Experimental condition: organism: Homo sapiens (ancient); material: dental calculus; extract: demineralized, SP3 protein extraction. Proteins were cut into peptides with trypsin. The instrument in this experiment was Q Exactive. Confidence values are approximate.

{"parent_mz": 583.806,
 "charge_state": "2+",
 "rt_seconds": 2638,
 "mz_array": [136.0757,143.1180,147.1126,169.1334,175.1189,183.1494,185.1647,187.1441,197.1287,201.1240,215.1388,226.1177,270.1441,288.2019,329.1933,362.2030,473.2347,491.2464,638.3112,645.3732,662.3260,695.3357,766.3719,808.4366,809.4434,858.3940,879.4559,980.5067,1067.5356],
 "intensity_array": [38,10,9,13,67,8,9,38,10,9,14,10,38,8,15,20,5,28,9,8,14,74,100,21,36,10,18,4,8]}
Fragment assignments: 147.1126 y1, 187.1441 internal-TL-CO, 197.1287 internal-TL-H2O, 215.1388 internal-TL, 270.1441 b3-H2O, 362.2030 y4, 473.2347 y5-H2O, 491.2464 y5, 638.3112 y6, 695.3357 y7, 766.3719 y8, 879.4559 y9, 980.5067 y10, 1067.5356 y11
ID: VSTLAGFEGGTK
Confidence: 99%
Modified residues: none; Theoretical neutral mass: 1165.5979 Da; Share of listed intensity explained: 58%; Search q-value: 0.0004; Neutral mass: 1165.597 Da; Stretches of unproven order: G9-T11